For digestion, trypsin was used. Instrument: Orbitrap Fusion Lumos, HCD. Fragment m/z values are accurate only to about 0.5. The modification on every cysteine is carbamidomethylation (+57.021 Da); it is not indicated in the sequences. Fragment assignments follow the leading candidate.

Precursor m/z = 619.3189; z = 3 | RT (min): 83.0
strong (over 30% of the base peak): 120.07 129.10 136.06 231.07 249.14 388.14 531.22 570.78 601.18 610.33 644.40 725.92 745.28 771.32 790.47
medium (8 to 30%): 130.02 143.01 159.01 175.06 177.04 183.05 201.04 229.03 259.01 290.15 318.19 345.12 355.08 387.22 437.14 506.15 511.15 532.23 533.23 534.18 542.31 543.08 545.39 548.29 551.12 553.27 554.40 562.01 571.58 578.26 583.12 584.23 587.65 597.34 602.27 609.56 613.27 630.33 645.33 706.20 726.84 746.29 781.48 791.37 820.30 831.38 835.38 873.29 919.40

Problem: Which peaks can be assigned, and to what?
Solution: imm F (120.07); imm Y (136.06); imm W (159.01); y1 (175.06); y2-NH3 (229.03); a2 (249.14); b2-H2O (259.01); y3 (345.12); b3-H2O (388.14); y7^2 (437.14); y4 (531.22); y9^2 (542.31); b4-H2O (551.12); y10^2 (570.78); y5 (630.33); y11^2 (644.40); y12^2 (725.92); y6 (745.28); y6 M+1 (746.29); y13^2 (790.47); y7 (873.29)

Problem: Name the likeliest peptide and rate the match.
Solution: EFEYFGPLKDVWVAR
ID confidence: 0.99

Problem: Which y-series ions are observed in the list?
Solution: y1, y3, y4, y5, y6, y7, y9, y10, y11, y12 and y13.